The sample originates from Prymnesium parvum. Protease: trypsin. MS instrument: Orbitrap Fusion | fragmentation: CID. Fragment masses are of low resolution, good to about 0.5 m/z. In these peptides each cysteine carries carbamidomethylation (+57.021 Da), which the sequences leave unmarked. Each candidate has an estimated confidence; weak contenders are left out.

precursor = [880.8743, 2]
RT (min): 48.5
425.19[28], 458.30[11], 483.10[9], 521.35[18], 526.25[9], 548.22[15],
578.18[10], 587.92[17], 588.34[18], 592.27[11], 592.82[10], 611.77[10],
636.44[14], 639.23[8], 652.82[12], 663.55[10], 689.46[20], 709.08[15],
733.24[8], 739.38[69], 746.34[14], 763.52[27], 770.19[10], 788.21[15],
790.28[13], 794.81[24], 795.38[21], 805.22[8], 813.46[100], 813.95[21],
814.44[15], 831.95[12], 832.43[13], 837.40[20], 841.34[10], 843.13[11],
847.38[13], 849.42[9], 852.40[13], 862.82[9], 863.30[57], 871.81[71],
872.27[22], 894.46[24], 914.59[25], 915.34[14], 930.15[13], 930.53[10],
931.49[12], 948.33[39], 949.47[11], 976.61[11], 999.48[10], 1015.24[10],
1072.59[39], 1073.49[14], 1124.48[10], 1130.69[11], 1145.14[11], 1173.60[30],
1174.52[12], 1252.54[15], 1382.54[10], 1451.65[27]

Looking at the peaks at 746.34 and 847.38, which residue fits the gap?
The interval measures 101.04 and matches threonine (T), residue mass 101.05.

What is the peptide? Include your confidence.
GDHDYTGTTPGGYTYR [0.99]

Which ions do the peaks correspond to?
- 425.19: b4
- 588.34: b5
- 689.46: b6
- 746.34: b7
- 813.46: y7
- 847.38: b8
- 852.40: y15^2
- 871.81: precursor-H2O^2
- 914.59: y8
- 930.53: b9-H2O
- 948.33: b9
- 949.47: b9 13C
- 1072.59: y10
- 1073.49: y10 13C
- 1173.60: y11
- 1174.52: y11 13C
- 1451.65: y13

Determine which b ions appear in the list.
b4, b5, b6, b7, b8 and b9.

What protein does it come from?
Autophagy-related protein 27 (AB1Y20_017971, A0AB34JN66), residues 65 to 80.

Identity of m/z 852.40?
m/z 852.40, ion y15^2, the last 15 residues (DHDYTGTTPGGYTYR), charge 2+.